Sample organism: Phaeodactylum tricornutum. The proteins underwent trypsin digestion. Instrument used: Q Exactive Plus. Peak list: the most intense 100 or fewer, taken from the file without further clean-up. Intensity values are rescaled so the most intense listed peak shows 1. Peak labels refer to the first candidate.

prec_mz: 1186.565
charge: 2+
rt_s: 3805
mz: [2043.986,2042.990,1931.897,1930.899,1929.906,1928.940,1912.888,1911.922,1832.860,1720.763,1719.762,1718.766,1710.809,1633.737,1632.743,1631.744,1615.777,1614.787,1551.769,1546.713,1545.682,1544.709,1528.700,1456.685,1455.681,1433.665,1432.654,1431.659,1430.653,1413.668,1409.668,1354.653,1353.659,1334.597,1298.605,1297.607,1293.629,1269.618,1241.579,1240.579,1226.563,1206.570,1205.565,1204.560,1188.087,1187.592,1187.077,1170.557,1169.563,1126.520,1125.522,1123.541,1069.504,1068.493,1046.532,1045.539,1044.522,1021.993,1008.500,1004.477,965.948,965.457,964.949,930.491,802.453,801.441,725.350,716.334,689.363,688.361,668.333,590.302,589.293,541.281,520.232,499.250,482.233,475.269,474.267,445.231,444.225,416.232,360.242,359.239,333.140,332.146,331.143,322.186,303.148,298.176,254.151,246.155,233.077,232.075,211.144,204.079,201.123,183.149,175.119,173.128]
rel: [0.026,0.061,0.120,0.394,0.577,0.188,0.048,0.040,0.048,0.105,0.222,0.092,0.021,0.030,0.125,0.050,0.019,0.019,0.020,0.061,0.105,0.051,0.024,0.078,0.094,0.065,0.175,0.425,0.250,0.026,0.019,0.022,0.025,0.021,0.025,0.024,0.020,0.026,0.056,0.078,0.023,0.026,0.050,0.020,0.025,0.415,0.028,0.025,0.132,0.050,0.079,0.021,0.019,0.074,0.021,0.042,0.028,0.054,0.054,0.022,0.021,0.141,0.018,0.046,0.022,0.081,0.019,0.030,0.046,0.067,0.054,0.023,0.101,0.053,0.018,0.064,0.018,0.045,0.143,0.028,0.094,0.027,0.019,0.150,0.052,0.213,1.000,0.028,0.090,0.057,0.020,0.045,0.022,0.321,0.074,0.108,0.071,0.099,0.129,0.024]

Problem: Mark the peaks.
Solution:
  173.128 internal IS-CO
  175.119 y1
  183.149 internal LP-CO
  201.123 internal IS
  204.079 a2
  211.144 internal LP
  232.075 b2
  233.077 b2 isotope
  246.155 y2
  298.176 internal PIS
  303.148 a3
  331.143 b3
  332.146 b3 isotope
  359.239 y3
  360.242 y3 isotope
  416.232 a4
  444.225 b4
  445.231 b4 isotope
  474.267 y4
  475.269 y4 isotope
  499.250 internal PISSN
  541.281 b5
  589.293 y5
  590.302 y5 isotope
  688.361 y6
  689.363 y6 isotope
  801.441 y7
  930.491 y8
  964.949 y17(2+)
  1044.522 y9
  1204.560 y10
  1430.653 y12
  1431.659 y12 isotope
  1432.654 y12 2nd isotope
  1433.665 y12 3rd isotope
  1544.709 y13
  1631.744 y14
  1718.766 y15

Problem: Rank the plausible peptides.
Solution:
- C[Carbamidomethyl]AVLPISSNPEC[Carbamidomethyl]NEIVDDIAR (99%)

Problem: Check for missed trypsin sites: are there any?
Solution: None present.

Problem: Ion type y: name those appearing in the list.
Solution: y1, y2, y3, y4, y5, y6, y7, y8, y9, y10, y12, y13, y14, y15 and y17.

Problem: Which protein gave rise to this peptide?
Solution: glycine--tRNA ligase (PTTT1_LOCUS54083, A0A8J9SY75), residues 456 to 476.

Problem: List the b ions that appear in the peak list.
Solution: b2, b3, b4 and b5.